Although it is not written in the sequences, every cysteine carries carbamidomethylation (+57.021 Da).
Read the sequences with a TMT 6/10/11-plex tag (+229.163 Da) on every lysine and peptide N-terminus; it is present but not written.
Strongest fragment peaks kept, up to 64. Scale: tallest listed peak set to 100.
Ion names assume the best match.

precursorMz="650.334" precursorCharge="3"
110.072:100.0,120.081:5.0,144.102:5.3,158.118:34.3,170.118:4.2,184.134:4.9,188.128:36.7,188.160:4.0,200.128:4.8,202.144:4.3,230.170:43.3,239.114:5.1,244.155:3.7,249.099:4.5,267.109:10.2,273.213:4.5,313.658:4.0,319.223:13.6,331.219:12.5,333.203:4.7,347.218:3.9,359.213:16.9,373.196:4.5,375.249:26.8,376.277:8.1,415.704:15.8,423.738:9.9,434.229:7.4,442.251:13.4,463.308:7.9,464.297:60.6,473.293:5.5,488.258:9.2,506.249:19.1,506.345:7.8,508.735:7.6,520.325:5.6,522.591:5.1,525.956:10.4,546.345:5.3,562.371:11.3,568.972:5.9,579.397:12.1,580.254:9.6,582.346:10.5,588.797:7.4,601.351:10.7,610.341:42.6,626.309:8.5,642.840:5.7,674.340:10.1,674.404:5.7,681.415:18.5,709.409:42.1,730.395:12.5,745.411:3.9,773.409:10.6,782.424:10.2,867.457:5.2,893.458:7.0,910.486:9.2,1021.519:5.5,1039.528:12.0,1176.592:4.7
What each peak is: 110.07 immonium H; 230.17 tag ion; 610.34 b4-64; 709.41 b5-64; 506.25 b2; 359.21 b1; 442.25 b2-64; 730.40 int. EQKD; 331.22 a1; 601.35 int. QKD; 773.41 b5; 782.42 y4; 674.34 b4; 910.49 y5; 588.80 y7^2; 893.46 y5-17; 1021.52 y6-18; 1176.59 y7; 745.41 a5
ID: EM(ox)PAVHEQKDQY (prob. 0.80)
Observed mass: 1947.980 Da

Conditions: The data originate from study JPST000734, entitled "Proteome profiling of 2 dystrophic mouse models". Sample origin: Mus musculus. Conditions of this sample: strain: C57BL/6 background; material: tibialis anterior muscle; health: mixed: healthy and Duchenne muscular dystrophy models; time: 16 weeks of age; multiplexed genotypes: wild type, mdx, mdx52 (3 mice each); fraction: IEF fraction 53. Proteins were digested with trypsin. Setup: Q Exactive, HCD.